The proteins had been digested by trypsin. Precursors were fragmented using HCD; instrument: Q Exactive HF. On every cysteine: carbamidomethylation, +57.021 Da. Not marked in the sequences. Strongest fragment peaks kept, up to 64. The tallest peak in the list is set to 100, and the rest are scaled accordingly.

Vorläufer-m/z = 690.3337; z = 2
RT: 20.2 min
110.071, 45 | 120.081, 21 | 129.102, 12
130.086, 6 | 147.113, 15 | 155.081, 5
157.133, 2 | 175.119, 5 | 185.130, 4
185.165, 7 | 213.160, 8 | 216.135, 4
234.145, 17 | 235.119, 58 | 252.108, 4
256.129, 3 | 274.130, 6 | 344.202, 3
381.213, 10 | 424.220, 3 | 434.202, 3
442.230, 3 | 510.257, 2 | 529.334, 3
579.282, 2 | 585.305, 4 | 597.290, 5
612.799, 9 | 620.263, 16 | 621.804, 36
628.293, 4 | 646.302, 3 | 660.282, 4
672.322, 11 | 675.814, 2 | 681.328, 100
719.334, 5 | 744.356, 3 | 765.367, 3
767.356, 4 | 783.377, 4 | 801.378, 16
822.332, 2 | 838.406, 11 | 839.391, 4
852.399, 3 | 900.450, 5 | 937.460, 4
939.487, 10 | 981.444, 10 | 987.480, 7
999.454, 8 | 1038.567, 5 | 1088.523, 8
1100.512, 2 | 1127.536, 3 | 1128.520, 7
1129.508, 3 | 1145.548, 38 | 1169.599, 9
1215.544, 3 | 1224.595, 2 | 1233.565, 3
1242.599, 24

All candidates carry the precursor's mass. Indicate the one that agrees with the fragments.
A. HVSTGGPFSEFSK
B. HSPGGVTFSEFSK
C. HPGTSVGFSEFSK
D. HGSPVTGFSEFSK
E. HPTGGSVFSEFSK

The answer is C.

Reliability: very strong
Peaks accounted for: 147.113 = y1+ +K; 234.145 = y2+ +S; 381.213 = y3+ +F; 510.257 = y4+ +E; 597.290 = y5+ +S; 744.356 = y6+ +F; 801.378 = y7+ +G; 900.450 = y8+ +V; 987.480 = y9+ +S; 1088.523 = y10+ +T; 1145.548 = y11+ +G; 1242.599 = y12+ +P; 621.804 = y12++; 235.119 = b2+ +HP; 783.377 = b8+; 999.454 = b10+ +SE; 1233.565 = b12+ +FS; 129.102 = y1-H2O+; 130.086 = y1-NH3+; 216.135 = y2-H2O+; 1127.536 = y11-H2O+; 1224.595 = y12-H2O+; 612.799 = y12-H2O++; 274.130 = b3-H2O+; 765.367 = b8-H2O+; 852.399 = b9-H2O+; 981.444 = b10-H2O+; 1128.520 = b11-H2O+; 1215.544 = b12-H2O+; 681.328 = p-H2O++; 155.081 = internal PG; 256.129 = internal PGT; 442.230 = internal PGTSV; 110.071 = immonium H; 120.081 = immonium F